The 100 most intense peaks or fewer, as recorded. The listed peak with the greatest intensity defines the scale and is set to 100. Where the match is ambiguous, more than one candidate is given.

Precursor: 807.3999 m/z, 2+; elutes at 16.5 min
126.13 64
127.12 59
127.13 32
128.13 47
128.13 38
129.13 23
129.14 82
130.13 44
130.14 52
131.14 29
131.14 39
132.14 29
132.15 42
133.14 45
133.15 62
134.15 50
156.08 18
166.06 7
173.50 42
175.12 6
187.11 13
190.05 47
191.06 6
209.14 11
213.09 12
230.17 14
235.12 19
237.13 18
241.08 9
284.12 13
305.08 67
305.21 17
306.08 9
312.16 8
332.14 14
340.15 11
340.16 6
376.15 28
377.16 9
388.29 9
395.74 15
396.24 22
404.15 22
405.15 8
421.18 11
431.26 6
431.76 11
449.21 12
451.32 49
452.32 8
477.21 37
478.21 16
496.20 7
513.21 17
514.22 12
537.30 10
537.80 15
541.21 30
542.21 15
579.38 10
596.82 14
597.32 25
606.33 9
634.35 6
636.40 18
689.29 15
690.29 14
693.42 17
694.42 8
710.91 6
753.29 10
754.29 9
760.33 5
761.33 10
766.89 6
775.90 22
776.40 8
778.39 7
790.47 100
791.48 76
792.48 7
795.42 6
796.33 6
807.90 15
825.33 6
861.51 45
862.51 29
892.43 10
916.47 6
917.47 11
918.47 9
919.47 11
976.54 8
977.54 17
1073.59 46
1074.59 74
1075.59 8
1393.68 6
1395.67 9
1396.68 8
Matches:
* [Acetyl]-M[Oxidation]DVHPDAPGGQK[TMTpro], probability 0.99
Modified residues: acetylation on the N-terminus, oxidation on M1 and a TMTpro tag on K12; Theoretical neutral mass: 1612.7840 Da; Error: +0.8 ppm; Explained intensity: 77%; Bond coverage: 11 of 11; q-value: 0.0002; From protein: Protein kinase inhibitor beta, cAMP dependent, catalytic, isoform CRA_a (Pkib, F6Q5H6); Position in protein: 1-12; Protein's organism: Rattus norvegicus; Neutral mass: 1612.785 Da; Residues whose order the peaks leave open: none
Fragment ions:
y1+ 451.32
y2+ 579.38
y3+ 636.40
y4+ 693.42
y5+ 790.47
y6+ 861.51
y6++ 431.26
y7+ 976.54
y8+ 1073.59
y8++ 537.30
b1+ 190.05
b2+ 305.08
b3+ 404.15
b4+ 541.21
b6+ 753.29
y9-H2O++ 596.82
b2-CH4SO+ 241.08
b3-CH4SO+ 340.15
b4-CH4SO+ 477.21
b6-CH4SO+ 689.29
b7-CH4SO+ 760.33
a3+ 376.15
a4+ 513.21
VH-CO internal 209.14
PD internal 213.09
HP internal 235.12
VH internal 237.13
PDA internal 284.12
PGGQ internal 340.16
HPDA internal 421.18
DVHP internal 449.21
tag ion 305.21
tag reporter 126.13
tag reporter 127.12
tag reporter 127.13
tag reporter 128.13
tag reporter 128.13
tag reporter 129.13
tag reporter 129.14
tag reporter 130.13
tag reporter 130.14
tag reporter 131.14
tag reporter 131.14
tag reporter 132.14
tag reporter 132.15
tag reporter 133.14
tag reporter 133.15
tag reporter 134.15
b1+ iso1 191.06
b2+ iso1 306.08
a3+ iso1 377.16
b3+ iso1 405.15
y1+ iso1 452.32
b4-CH4SO+ iso1 478.21
a4+ iso1 514.22
b4+ iso1 542.21
y4+ iso1 694.42
b6+ iso1 754.29
y5+ iso1 791.48
y5+ iso2 792.48
y6+ iso1 862.51

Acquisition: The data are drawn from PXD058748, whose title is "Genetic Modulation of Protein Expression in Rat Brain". Sample species: Rattus norvegicus. Experimental condition: material: whole brain. The sample was digested using trypsin. The peptide ions were fragmented by HCD; the mass spectrometer was Orbitrap Fusion.